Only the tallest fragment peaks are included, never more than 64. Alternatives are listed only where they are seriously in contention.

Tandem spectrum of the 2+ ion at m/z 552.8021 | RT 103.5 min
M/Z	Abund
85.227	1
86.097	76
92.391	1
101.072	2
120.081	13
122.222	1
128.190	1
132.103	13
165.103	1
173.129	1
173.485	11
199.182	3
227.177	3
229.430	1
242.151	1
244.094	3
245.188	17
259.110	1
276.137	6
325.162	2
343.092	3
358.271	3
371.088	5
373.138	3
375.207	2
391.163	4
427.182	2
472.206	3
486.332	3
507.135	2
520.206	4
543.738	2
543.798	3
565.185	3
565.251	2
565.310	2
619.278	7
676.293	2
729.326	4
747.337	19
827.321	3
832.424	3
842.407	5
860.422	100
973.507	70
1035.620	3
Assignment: FQDEVGALLL
Match probability: 0.99
Calculated monoisotopic mass: 1103.5863 Da; Mass error: +3.0 ppm; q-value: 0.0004; Source protein: Fanconi anemia group J protein (BRIP1, Q9BX63); Location: 672-681; Species: Homo sapiens; Neutral mass: 1103.590 Da; Order taken from the database: F1-Q2
What each peak is: b(8) (860.422), immonium L/I (86.097), b(9) (973.507), b(7) (747.337), y(2) (245.188), immonium F (120.081), y(1) (132.103), b(5) (619.278), b(2) (276.137), b(8)-H2O (842.407), b(4) (520.206), b(7)-H2O (729.326), b(3) (391.163), int QDE (373.138), int QDEV (472.206), y(3) (358.271), y(5) (486.332), y(2)-H2O (227.177), a(8) (832.424), int QD (244.094), precursor-H2O++ (543.798), b(6) (676.293), immonium Q (101.072), int GAL (242.151), b(2)-NH3 (259.110)

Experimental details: In terms of species, the sample is from Homo sapiens. Recorded for this sample: run type: fraction series; strain: SK-N-MC expressing HLA-A*02:01; material: cells; health: Ewing sarcoma; treatment: untreated; extract: HLA class I peptides (bb7.2 immunoprecipitation); fraction: 6. The peptides went into the measurement without being digested by a protease. Data acquired on Orbitrap Fusion.